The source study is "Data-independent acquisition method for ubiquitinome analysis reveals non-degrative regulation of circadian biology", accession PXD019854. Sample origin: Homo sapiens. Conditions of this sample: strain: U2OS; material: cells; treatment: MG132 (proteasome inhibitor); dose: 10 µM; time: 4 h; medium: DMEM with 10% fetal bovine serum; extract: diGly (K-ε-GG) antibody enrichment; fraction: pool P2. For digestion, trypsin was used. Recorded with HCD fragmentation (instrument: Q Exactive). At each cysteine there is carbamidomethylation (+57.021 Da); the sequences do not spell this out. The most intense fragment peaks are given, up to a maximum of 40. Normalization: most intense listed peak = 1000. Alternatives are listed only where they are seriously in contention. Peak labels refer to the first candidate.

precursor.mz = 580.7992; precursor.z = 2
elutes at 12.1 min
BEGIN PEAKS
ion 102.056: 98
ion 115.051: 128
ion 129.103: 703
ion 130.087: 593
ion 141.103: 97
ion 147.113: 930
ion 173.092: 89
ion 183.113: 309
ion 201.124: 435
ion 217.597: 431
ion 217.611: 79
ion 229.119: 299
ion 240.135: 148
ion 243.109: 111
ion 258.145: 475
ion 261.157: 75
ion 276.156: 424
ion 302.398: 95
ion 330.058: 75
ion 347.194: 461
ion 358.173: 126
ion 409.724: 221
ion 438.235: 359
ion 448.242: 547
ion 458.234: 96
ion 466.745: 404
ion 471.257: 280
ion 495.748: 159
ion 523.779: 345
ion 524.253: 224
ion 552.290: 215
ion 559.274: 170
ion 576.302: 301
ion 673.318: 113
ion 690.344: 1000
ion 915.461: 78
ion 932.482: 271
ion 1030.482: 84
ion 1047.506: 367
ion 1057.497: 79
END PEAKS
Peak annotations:
- 147.113: y1 +K
- 276.156: y2 +E
- 347.194: y3 +A
- 448.242: y4 +T
- 576.302: y5 +Q
- 690.344: y6 +N
- 932.482: y7 +K(gg)
- 466.745: y7(2+)
- 1047.506: y8 +D
- 524.253: y8(2+)
- 229.119: b2 +LD
- 471.257: b3 +K(gg)
- 129.103: y1-H2O
- 130.087: y1-NH3
- 258.145: y2-H2O
- 559.274: y5-NH3
- 673.318: y6-NH3
- 915.461: y7-NH3
- 458.234: y7-NH3(2+)
- 1030.482: y8-NH3
- 201.124: a2
- 173.092: int TA
- 243.109: int NQ
- 358.173: int DK(gg)
- 102.056: imm E
Peptide call: LDK(gg)NQTAEK (99%)
Precursor mass error: +0.5 ppm
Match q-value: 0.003
Protein match: Heat shock cognate 71 kDa protein (HSPA8, P11142)
Residues: 581-589
Organism: Homo sapiens
Peptide ends: one end was not made by the enzyme
Residues whose order the peaks leave open: none